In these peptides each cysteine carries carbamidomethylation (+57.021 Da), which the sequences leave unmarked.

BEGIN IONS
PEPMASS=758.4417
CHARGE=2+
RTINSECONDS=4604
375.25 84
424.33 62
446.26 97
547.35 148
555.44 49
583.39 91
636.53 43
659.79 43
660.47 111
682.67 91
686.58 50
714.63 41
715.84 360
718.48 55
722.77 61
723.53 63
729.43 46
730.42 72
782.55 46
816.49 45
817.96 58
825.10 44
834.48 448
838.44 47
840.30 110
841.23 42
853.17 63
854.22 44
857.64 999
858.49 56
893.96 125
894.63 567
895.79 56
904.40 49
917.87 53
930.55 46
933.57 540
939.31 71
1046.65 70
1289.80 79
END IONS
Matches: {"(+27.99)-LISQIVSSITASLR": "50%", "LIS(+27.99)QIVSSITASLR": "40%"}
Interpreted peaks (first sequence): {"y3": 375.25, "y4": 446.26, "y5": 547.35, "y6": 660.47, "y8": 834.48, "y9": 933.57, "y10": 1046.65, "b5": 583.39, "y7-H2O": 729.43, "y7-NH3": 730.42, "y8-H2O": 816.49, "b8-H2O": 838.44, "a5": 555.44}

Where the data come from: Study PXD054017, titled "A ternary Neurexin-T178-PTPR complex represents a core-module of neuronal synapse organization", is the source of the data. The study's record names Mus musculus and Rattus norvegicus. Recorded for this sample: material: brain membrane fraction; treatment: affinity purification with anti-GBRG2; method: Orbitrap Elite, CID top10. Cleavage enzyme: trypsin. Low-resolution MS/MS; allow 0.5 m/z on fragment masses.